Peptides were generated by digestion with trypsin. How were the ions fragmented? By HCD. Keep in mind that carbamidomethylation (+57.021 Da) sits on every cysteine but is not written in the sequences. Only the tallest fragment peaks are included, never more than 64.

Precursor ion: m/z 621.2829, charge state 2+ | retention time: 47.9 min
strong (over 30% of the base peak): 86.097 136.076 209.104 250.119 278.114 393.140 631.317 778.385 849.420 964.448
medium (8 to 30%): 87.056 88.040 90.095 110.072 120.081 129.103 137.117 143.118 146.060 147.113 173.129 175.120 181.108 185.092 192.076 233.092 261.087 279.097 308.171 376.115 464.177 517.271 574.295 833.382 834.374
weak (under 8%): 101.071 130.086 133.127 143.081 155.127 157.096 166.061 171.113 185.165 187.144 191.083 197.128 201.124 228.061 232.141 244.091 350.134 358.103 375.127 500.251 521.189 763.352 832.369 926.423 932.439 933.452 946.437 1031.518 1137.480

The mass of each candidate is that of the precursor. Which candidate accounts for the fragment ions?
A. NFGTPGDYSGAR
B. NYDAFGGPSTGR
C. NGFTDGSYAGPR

Option B: NYDAFGGPSTGR. Ion types: b and y; matched: 1 for A, 11 for B and 1 for C.

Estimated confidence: firm
Identified fragments: 87.056 a1; 88.040 D immonium; 120.081 F immonium; 136.076 Y immonium; 157.096 internal PS-28; 175.120 y1; 185.092 internal PS; 232.141 y2; 250.119 a2; 261.087 b2-17; 278.114 b2; 279.097 internal YD; 350.134 internal YDA; 375.127 b3-18; 376.115 b3-17; 393.140 b3; 464.177 b4; 500.251 y5-17; 517.271 y5; 574.295 y6; 631.317 y7; 778.385 y8; 849.420 y9; 946.437 y10-18; 964.448 y10